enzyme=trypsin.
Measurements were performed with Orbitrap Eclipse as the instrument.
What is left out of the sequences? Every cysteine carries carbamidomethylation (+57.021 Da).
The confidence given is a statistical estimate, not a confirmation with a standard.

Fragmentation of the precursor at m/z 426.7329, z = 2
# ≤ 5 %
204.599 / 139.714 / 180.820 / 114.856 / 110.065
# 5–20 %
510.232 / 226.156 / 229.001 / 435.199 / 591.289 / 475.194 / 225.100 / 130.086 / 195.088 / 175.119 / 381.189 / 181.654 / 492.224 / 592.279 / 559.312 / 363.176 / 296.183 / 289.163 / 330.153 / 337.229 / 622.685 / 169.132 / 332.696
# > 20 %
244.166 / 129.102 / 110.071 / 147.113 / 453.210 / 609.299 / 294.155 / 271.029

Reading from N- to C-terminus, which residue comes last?
Lysine, written K.

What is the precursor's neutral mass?
The neutral mass is 851.451 Da, from (m/z − 1.00728) × 2.

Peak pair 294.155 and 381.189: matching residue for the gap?
Between the peaks lies a gap of 87.034, matching serine (S), for which the residue mass is 87.032.

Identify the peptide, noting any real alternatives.
VGHSLDPK, 98%

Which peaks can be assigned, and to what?
imm. H = 110.071, a2 = 129.102, y1-NH3 = 130.086, y1 = 147.113, int. GH = 195.088, int. HS = 225.100, y2-H2O = 226.156, y2 = 244.166, b3 = 294.155, b4-H2O = 363.176, b4 = 381.189, int. HSLD = 453.210, y5 = 559.312, b6-H2O = 591.289, b6 = 609.299

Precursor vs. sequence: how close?
The calculated m/z is 426.7323, so the error is +1.3 ppm.